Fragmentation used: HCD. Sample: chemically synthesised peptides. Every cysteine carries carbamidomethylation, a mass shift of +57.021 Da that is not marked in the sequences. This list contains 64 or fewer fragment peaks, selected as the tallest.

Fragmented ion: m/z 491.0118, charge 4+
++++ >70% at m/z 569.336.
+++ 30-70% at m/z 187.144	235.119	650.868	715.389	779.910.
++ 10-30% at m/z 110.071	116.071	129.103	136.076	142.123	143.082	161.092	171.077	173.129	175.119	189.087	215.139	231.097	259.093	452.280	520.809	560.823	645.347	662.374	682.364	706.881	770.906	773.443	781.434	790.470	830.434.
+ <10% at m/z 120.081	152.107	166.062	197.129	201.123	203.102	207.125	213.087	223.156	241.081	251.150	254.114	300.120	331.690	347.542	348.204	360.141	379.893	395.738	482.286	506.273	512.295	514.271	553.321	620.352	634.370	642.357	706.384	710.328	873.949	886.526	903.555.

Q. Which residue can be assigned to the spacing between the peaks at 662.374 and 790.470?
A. The match is lysine (K): gap 128.096, residue mass 128.095.

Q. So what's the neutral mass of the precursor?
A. Multiplying (m/z − 1.00728) by 4 gives a neutral mass of 1960.018 Da.

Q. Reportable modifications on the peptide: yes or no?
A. No modification to report.

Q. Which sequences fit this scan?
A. ITSTEEYPHLKPARYR
Certainty: confident, 99%

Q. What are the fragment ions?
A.
imm H	110.071
imm Y	136.076
internal TS-CO	161.092
internal TS-H2O	171.077
y1	175.119
a2	187.144
internal TS	189.087
b2-H2O	197.129
internal TE-CO	203.102
internal PH-CO	207.125
internal TE-H2O	213.087
b2	215.139
internal HL-CO	223.156
internal TE	231.097
internal PH	235.119
internal EE-H2O	241.081
internal HL	251.150
internal EE	259.093
y5^2	331.690
y8^3	347.542
internal PHL	348.204
internal TEE	360.141
y9^3	379.893
y6^2	395.738
y7^2	452.280
y8-NH3^2	512.295
y8^2	520.809
y9-NH3^2	560.823
y9^2	569.336
y10-NH3^2	642.357
y5-NH3	645.347
y10^2	650.868
y5	662.374
y11-H2O^2	706.384
y11-NH3^2	706.881
y11^2	715.389
y12-H2O^2	770.906
y6-NH3	773.443
y12^2	779.910
y6	790.470
y13^2	830.434
y14^2	873.949
y7-NH3	886.526
y7	903.555

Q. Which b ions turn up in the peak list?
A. b2.

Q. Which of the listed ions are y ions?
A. y1, y5, y6, y7, y8, y9, y10, y11, y12, y13 and y14.

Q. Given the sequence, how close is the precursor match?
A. Calc. m/z 491.0114, error +0.7 ppm.

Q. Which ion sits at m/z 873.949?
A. m/z 873.949 is due to y14^2, that is, the last 14 residues (STEEYPHLKPARYR), charge 2+.